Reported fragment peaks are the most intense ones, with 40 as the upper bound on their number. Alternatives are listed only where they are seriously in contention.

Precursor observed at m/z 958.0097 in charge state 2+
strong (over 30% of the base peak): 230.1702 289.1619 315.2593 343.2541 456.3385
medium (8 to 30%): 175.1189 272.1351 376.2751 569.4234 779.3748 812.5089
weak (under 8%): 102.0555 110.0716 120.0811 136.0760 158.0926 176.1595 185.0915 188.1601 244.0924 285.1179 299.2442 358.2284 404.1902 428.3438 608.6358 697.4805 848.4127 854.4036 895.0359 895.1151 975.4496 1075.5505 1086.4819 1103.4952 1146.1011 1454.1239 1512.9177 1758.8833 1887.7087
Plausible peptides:
#1 [TMT6plex]-LLLQDQENSLQDNR	99%
Chemical formula: C77[13C]4H136N23[15N]O29
Calculated mass: 1914.0010 Da
Precursor mass error: +2.0 ppm
Matched intensity: 81%
Bonds covered: 9 of 13
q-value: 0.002
Source protein: PHD finger protein 3 (Phf3, B2RQG2)
Position in protein: 1574-1587
Measured neutral mass: 1914.005 Da
Fragment matches:
102.06 immonium E
158.09 y1-17
175.12 y1
230.17 tag ion
244.09 internal QD
272.14 y2-17
289.16 y2
315.26 a1
343.25 b1
404.19 y3
428.34 a2
456.34 b2
569.42 b3
697.48 b4
812.51 b5
975.45 y8
1086.48 y9-17

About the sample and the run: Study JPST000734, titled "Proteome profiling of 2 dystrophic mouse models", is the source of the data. The specimen is from Mus musculus. Conditions of this sample: strain: C57BL/6 background; material: tibialis anterior muscle; health: mixed: healthy and Duchenne muscular dystrophy models; time: 80 weeks of age; multiplexed genotypes: wild type, mdx, mdx52 (3 mice each); fraction: IEF fraction 16. The protease used was trypsin. Mass spectrometer: Q Exactive. Fragmentation method: HCD.